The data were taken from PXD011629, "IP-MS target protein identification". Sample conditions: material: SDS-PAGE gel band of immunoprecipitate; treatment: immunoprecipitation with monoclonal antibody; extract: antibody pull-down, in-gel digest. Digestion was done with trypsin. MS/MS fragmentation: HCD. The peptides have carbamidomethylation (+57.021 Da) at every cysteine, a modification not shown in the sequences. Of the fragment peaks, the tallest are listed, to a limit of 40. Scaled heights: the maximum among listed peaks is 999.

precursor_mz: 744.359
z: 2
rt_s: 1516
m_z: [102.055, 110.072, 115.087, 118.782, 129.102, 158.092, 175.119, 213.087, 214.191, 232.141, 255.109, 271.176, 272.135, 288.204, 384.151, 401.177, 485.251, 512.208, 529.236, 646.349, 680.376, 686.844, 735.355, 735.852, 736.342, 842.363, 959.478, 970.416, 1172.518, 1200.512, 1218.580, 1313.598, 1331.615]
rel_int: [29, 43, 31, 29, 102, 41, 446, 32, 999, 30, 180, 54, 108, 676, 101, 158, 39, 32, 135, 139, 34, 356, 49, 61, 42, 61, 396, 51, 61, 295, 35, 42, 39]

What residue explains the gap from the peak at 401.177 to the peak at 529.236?
The gap equals 128.059 and corresponds to glutamine (Q), which has a residue mass of 128.059.

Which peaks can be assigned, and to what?
175.119 = y1 +R; 288.204 = y2 +L; 646.349 = y6; 959.478 = y9 +PSE; 686.844 = y12 2+ +REQ; 272.135 = b2 +DR; 401.177 = b3 +E; 529.236 = b4 +Q; 842.363 = b7 +PSE; 970.416 = b9 +GA; 1200.512 = b11 +TE; 1313.598 = b12 +L; 158.092 = y1-NH3; 271.176 = y2-NH3; 255.109 = b2-NH3; 384.151 = b3-NH3; 512.208 = b4-NH3; 1172.518 = a11; 735.355 = parent-H2O 2+; 102.055 = immonium E; 735.852 = parent-H2O 2+ isotope

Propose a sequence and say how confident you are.
DREQPSEGATELR, 99%